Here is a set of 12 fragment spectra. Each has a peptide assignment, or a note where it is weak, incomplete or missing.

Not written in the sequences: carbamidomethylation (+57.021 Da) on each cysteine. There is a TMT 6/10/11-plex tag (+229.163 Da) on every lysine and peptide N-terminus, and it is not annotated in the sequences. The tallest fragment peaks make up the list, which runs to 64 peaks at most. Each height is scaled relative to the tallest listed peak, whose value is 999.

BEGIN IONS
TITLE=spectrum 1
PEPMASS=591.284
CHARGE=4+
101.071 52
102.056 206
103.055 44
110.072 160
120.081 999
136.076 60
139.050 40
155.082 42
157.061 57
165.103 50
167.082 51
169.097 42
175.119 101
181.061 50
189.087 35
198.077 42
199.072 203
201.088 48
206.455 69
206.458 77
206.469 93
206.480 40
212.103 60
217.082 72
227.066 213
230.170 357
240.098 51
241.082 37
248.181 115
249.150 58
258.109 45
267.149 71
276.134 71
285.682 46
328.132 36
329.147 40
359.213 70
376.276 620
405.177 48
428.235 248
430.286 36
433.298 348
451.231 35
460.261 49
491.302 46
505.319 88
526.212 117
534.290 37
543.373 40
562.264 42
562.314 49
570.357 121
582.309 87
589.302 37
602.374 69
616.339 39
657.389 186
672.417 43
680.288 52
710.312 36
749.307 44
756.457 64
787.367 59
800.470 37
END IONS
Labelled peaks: 376.276 -> y1, 433.298 -> y2, 570.357 -> y3, 285.682 -> y3++, 657.389 -> y4, 756.457 -> y5, 616.339 -> y9++, 359.213 -> b1, 526.212 -> b2, 680.288 -> b4, 534.290 -> y8-NH3++, 428.235 -> b2-H3PO4, 582.309 -> b4-H3PO4, 749.307 -> b5-H2O, 155.082 -> int PG, 189.087 -> int SE-CO, 199.072 -> int SE-H2O, 201.088 -> int EA, 217.082 -> int SE, 240.098 -> int QE-H2O, 258.109 -> int QE, 276.134 -> int FQ, 329.147 -> int QEA, 405.177 -> int FQE, 101.071 -> Q immonium, 102.056 -> E immonium, 110.072 -> H immonium, 120.081 -> F immonium, 230.170 -> tag ion
Best candidate: ES[Phospho]PGSSEFFQEAVSHGK selected as M+1 0.99
Calculated mass: 2360.1092 Da
Bond coverage: 9 of 16

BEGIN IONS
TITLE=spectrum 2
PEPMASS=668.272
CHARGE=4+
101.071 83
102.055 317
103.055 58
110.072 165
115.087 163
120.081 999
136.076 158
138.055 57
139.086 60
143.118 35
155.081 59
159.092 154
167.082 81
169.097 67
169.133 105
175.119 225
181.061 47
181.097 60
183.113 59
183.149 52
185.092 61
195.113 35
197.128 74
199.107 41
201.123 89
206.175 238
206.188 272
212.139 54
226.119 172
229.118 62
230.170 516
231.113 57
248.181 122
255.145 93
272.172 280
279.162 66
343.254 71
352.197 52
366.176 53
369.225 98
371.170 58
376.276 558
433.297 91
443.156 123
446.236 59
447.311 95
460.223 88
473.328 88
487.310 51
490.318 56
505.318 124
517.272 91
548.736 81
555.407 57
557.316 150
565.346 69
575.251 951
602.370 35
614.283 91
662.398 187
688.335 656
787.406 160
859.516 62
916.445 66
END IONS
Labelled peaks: 175.119 -> y1, 272.172 -> y2, 557.316 -> y4, 279.162 -> y4++, 460.223 -> b2, 575.251 -> b3, 688.335 -> b4, 787.406 -> b5, 916.445 -> b6, 255.145 -> y2-NH3, 614.283 -> y10-H3PO4++, 201.123 -> int DL-CO, 229.118 -> int DL, 102.055 -> E immonium, 120.081 -> F immonium, 230.170 -> tag ion
Best candidate: DDDLVEFS[Phospho]DLES[Phospho]EDDERPR 0.99
Calculated mass: 2669.0622 Da
Bond coverage: 8 of 18

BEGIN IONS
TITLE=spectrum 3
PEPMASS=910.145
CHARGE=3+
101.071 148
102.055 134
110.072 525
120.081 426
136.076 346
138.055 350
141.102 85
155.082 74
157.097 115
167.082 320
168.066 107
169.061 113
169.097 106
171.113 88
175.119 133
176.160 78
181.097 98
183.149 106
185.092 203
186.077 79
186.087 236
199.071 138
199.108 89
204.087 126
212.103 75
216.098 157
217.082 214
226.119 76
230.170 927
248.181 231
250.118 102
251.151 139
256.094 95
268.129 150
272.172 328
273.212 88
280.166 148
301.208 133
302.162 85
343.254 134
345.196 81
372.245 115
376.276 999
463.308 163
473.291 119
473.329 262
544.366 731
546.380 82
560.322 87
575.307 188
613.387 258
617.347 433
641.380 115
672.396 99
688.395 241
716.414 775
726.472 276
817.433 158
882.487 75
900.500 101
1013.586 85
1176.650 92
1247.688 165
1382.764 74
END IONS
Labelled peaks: no assignments
Best candidate: no reliable match

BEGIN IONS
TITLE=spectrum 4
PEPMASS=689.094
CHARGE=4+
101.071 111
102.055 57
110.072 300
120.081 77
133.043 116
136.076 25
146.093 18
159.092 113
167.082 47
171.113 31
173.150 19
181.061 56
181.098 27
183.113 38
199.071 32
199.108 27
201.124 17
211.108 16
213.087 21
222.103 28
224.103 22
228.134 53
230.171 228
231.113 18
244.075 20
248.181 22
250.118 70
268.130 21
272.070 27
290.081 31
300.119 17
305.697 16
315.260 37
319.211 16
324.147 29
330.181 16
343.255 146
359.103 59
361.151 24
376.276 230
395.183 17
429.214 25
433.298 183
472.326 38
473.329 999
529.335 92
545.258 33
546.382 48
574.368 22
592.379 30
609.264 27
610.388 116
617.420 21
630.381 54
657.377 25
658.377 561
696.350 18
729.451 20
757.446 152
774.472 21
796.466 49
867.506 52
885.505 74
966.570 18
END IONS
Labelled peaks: 376.276 -> y1, 473.329 -> y2, 610.388 -> y3, 305.697 -> y3++, 796.466 -> y4, 867.506 -> y5, 966.570 -> y6, 343.255 -> b1, 529.335 -> b2, 658.377 -> b3, 757.446 -> b4, 885.505 -> b5, 592.379 -> y3-H2O, 315.260 -> a1, 630.381 -> a3, 729.451 -> a4, 171.113 -> int VA, 181.098 -> int PT-H2O, 183.113 -> int TV-H2O, 199.108 -> int PT, 201.124 -> int TV, 228.134 -> int VQ, 272.070 -> int CE-H2O, 290.081 -> int CE, 324.147 -> int WH, 395.183 -> int AWH, 101.071 -> Q immonium, 102.055 -> E immonium, 110.072 -> H immonium, 120.081 -> F immonium, 133.043 -> C(cam) immonium, 159.092 -> W immonium, 230.171 -> tag ion
Best candidate: LWEVQCES[Phospho]PTFTVAWHPK 0.80; or LWEVQCESPT[Phospho]FTVAWHPK 0.10; or LWEVQCESPTFT[Phospho]VAWHPK 0.05

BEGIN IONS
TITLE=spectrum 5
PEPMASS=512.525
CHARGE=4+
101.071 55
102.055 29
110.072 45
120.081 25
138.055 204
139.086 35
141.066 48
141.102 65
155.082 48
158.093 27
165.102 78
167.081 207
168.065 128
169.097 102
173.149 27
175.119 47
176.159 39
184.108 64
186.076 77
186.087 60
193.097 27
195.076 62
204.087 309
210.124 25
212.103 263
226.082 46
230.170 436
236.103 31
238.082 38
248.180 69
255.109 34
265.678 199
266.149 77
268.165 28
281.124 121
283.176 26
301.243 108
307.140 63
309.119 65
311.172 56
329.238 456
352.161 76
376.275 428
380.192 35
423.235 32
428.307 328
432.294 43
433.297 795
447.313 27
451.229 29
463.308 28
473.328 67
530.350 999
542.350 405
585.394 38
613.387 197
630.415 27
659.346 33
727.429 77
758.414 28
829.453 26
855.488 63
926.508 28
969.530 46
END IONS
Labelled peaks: 376.275 -> y1, 433.297 -> y2, 530.350 -> y3, 265.678 -> y3++, 329.238 -> b1, 428.307 -> b2, 542.350 -> b3, 613.387 -> b4, 727.429 -> b5, 855.488 -> b6, 969.530 -> b7, 301.243 -> a1, 585.394 -> a4, 155.082 -> int PG, 158.093 -> int NA-CO, 184.108 -> int PN-CO, 186.087 -> int NA, 212.103 -> int PN, 311.172 -> int PNV, 101.071 -> Q immonium, 230.170 -> tag ion
Best candidate: VVNANQNAS[Phospho]PNVPGK 0.99
Calculated mass: 2046.0665 Da
Bond coverage: 10 of 14

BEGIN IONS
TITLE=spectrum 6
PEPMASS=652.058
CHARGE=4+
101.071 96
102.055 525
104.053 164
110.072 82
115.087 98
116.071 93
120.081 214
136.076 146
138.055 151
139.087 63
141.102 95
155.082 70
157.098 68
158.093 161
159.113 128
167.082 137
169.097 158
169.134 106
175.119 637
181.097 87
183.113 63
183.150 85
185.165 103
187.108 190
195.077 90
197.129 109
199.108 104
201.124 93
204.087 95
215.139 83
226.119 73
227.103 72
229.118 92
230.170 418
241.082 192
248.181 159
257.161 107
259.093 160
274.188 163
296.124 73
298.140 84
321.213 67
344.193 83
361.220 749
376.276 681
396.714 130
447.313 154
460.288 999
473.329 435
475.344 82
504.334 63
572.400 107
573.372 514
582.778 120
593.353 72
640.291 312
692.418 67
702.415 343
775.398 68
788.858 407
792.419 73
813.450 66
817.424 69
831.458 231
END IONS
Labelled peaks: 175.119 -> y1, 274.188 -> y2, 361.220 -> y3, 460.288 -> y4, 573.372 -> y5, 702.415 -> y6, 831.458 -> y7, 792.419 -> b4, 396.714 -> b4++, 582.778 -> b7++, 640.291 -> b8++, 158.093 -> y1-NH3, 257.161 -> y2-NH3, 344.193 -> y3-NH3, 813.450 -> y7-H2O, 775.398 -> b4-NH3, 788.858 -> b11-H3PO4++, 159.113 -> int VS-CO, 169.097 -> int VS-H2O, 187.108 -> int VS, 201.124 -> int DL-CO, 229.118 -> int DL, 241.082 -> int EE-H2O, 259.093 -> int EE, 101.071 -> Q immonium, 102.055 -> E immonium, 136.076 -> Y immonium, 230.170 -> tag ion
Best candidate: QRYDENEDLS[Phospho]DVEEIVSVR selected as M+1 0.99
Calculated mass: 2603.1955 Da
Bond coverage: 10 of 18

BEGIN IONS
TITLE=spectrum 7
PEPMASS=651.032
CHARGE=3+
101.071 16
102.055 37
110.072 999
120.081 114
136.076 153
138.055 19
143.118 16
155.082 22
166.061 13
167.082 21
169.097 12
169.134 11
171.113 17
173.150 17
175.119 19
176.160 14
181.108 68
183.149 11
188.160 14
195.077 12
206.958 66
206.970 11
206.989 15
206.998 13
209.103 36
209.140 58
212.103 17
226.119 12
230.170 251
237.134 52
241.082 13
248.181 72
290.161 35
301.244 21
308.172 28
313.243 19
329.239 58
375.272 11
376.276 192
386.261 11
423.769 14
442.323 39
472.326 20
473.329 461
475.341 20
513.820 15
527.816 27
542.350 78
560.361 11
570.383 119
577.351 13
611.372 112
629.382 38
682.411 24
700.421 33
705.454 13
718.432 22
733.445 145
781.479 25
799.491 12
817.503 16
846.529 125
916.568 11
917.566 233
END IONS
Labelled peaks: 376.276 -> y1, 473.329 -> y2, 329.239 -> b1, 442.323 -> b2, 570.383 -> b3, 733.445 -> b4, 846.529 -> b5, 917.566 -> b6, 527.816 -> b7++, 577.351 -> b8++, 542.350 -> y3-H3PO4, 629.382 -> y4-H3PO4, 700.421 -> y5-H3PO4, 799.491 -> y6-H3PO4, 301.244 -> a1, 705.454 -> a4, 143.118 -> int VA-CO, 171.113 -> int VA, 181.108 -> int AH-CO, 209.103 -> int AH, 209.140 -> int HV-CO, 237.134 -> int HV, 308.172 -> int AHV, 101.071 -> Q immonium, 110.072 -> H immonium, 136.076 -> Y immonium, 230.170 -> tag ion
Best candidate: VIQYLAHVASS[Phospho]PK 0.50; or VIQYLAHVAS[Phospho]SPK 0.45

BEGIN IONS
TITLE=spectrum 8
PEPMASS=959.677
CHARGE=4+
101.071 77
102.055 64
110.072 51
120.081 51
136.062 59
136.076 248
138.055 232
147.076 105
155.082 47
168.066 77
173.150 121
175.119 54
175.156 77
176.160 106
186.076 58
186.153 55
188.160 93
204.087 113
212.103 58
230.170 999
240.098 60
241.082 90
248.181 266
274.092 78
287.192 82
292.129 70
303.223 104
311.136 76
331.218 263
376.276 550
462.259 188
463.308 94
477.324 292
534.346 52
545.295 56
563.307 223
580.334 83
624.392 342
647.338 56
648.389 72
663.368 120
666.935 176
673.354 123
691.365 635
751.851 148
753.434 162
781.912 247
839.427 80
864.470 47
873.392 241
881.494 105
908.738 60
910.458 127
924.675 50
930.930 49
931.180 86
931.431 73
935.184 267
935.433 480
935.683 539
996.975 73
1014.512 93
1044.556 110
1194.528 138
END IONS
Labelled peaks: 376.276 -> y1, 477.324 -> y2, 624.392 -> y3, 753.434 -> y4, 881.494 -> y5, 1044.556 -> y6, 781.912 -> y10++, 839.427 -> y11++, 331.218 -> b1, 462.259 -> b2, 563.307 -> b3, 691.365 -> b4, 1014.512 -> b7, 751.851 -> b11++, 873.392 -> b13++, 864.470 -> y5-NH3, 996.975 -> y14-H3PO4++, 545.295 -> b3-H2O, 673.354 -> b4-H2O, 303.223 -> a1, 663.368 -> a4, 935.184 -> precursor-H3PO4++++, 292.129 -> int YQ, 101.071 -> Q immonium, 102.055 -> E immonium, 120.081 -> F immonium, 136.076 -> Y immonium, 230.170 -> tag ion, 935.433 -> precursor-H3PO4++++ M+1, 935.683 -> precursor-H3PO4++++ M+2
Best candidate: TMTQPPEGCRDQDMDS[Phospho]DRAYQYQEFTK 0.98
Calculated mass: 3834.6731 Da
Bond coverage: 15 of 26

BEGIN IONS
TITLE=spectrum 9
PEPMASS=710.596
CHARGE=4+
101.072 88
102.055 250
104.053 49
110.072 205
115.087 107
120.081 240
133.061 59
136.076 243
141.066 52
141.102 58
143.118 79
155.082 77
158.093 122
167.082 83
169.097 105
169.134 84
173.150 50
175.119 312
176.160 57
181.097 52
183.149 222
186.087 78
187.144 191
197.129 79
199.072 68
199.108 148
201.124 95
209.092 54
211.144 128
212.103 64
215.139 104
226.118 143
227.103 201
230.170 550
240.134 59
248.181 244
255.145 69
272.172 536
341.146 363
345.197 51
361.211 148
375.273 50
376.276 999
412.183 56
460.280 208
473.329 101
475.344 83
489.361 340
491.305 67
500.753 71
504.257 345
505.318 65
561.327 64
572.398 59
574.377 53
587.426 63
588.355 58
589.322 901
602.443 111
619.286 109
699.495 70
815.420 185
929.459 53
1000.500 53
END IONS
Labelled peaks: no assignments
Best candidate: unknown

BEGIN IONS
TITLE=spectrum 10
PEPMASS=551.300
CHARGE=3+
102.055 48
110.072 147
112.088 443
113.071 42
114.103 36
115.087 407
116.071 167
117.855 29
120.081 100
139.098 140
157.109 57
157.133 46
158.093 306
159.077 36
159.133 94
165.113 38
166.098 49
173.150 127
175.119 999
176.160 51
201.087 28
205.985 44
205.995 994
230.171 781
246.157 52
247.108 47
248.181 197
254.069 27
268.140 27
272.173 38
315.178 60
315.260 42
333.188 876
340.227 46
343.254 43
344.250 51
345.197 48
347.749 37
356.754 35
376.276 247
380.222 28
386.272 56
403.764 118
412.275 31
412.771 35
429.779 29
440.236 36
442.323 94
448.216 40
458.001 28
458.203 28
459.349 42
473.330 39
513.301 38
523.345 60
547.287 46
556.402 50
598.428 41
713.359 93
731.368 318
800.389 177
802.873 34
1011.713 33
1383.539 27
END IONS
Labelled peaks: 175.119 -> y1, 246.157 -> y2, 333.188 -> y3, 448.216 -> y4, 547.287 -> y5, 731.368 -> y7, 343.254 -> b1, 442.323 -> b2, 598.428 -> b3, 157.109 -> y1-H2O, 158.093 -> y1-NH3, 315.178 -> y3-H2O, 713.359 -> y7-H2O, 800.389 -> y8-H3PO4, 412.275 -> b5-H3PO4++, 315.260 -> a1, 112.088 -> R-NH3 immonium, 230.171 -> tag ion
Best candidate: LVRRS[Phospho]PSVDSAR 0.98
Calculated mass: 1650.8770 Da
Bond coverage: 9 of 11

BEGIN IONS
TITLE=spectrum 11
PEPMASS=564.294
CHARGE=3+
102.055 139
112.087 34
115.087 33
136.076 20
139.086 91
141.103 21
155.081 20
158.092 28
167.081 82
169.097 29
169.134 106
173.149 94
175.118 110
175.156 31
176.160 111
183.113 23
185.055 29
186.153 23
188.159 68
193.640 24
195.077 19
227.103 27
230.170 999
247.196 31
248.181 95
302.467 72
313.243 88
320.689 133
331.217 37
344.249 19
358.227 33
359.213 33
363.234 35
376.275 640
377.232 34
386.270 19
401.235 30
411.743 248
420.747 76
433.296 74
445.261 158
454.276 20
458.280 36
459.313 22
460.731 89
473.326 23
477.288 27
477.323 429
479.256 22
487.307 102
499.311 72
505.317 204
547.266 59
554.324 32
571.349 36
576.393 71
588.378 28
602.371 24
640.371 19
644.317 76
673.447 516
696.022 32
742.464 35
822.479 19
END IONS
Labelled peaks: 376.275 -> y1, 477.323 -> y2, 576.393 -> y3, 673.447 -> y4, 358.227 -> b1, 571.349 -> b3, 459.313 -> y2-H2O, 742.464 -> y5-H3PO4, 554.324 -> b3-NH3, 640.371 -> b4-H3PO4, 320.689 -> b4-H3PO4++, 377.232 -> b5-H3PO4++, 460.731 -> b6-H3PO4++, 112.087 -> R-NH3 immonium, 230.170 -> tag ion
Best candidate: QRGS[Phospho]LS[Phospho]PVTK 0.99
Calculated mass: 1689.8622 Da
Bond coverage: 6 of 9

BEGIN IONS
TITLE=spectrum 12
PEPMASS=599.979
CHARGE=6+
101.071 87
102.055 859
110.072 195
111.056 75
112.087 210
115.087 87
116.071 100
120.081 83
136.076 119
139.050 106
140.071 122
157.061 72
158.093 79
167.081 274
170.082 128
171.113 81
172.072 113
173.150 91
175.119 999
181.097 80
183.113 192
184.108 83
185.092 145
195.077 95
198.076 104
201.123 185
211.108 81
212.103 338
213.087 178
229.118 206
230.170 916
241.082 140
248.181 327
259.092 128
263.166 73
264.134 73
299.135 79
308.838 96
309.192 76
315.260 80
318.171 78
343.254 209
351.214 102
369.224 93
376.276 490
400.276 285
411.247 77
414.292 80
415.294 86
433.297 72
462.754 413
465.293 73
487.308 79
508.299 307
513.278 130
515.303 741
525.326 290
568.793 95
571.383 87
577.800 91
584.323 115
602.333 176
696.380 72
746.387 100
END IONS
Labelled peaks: no assignments
Best candidate: unknown

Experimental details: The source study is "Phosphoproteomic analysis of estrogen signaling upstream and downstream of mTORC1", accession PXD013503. Species sampled: Homo sapiens. Cells digested with trypsin, TMT-labelled, phosphopeptide-enriched and fractionated; LC-MS/MS on a Q Exactive. Measured on Q Exactive.